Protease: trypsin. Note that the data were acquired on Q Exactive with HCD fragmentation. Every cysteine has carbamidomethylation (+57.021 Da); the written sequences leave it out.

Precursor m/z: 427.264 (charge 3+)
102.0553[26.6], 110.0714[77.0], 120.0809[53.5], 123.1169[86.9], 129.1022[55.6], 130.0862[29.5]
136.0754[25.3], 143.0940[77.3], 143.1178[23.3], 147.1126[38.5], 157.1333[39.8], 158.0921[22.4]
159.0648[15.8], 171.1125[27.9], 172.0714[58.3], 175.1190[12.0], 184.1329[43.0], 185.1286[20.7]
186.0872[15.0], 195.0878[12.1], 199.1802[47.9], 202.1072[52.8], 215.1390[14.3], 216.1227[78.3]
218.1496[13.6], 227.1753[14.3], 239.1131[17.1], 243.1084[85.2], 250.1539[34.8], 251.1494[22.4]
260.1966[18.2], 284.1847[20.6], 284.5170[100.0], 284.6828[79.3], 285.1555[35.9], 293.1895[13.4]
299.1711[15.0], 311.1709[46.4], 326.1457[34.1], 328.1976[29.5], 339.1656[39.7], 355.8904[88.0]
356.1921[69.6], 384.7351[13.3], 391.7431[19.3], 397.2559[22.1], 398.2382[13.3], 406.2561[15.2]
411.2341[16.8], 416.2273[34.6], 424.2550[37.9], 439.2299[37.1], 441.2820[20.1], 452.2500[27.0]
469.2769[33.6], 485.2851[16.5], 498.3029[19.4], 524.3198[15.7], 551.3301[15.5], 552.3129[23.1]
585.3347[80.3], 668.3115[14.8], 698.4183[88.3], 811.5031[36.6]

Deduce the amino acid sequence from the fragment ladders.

Precursor record: m/z 427.264 | charge 3+ | neutral mass 1278.770 Da.

y ions: C-terminus first, starting mass water plus a proton (19.018):
y1 147.1126: +128.0948 = K
y2 260.1966: +113.0840 = L/I
y3 397.2559: +137.0593 = H
y4 498.3029: +101.0470 = T
y5 585.3347: +87.0318 = S
y6 698.4183: +113.0836 = L/I
y7 811.5031: +113.0848 = L/I
Going from the last y ion to the whole peptide (MH+): 468.27 = a gap, not read here

b series read N-terminus first; origin at a proton (1.007):
b2 171.1125: +170.1052 = possibly A + V, or G + L/I (order not shown)
b3 285.1555: +114.0430 = N
b4 356.1921: +71.0366 = A
b5 469.2769: +113.0848 = L/I

Putting the steps together: <gap 170.1052>NALLLSTHLK. This is not a full sequence. Any L could be I.

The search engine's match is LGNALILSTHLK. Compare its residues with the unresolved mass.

LG accounts for the 170.1052 gap (calc. 170.106).
Whole peptide: calculated 1278.766 Da, measured 1278.770.

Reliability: 99%
Peaks accounted for: 698.4183 y6 | 243.1084 int(GNA) | 585.3347 y5 | 110.0714 imm H | 356.1921 b4 | 129.1022 y1-H2O | 339.1656 b4-NH3 | 147.1126 y1 | 439.2299 int(LSTH) | 811.5031 y7 | 285.1555 b3 | 326.1457 int(STH) | 469.2769 b5 | 328.1976 a4 | 130.0862 y1-NH3 | 171.1125 b2 | 452.2500 b5-NH3 | 143.1178 a2 | 397.2559 y3 | 441.2820 a5 | 498.3029 y4 | 260.1966 y2 | 406.2561 y7^2 | 299.1711 int(NAL)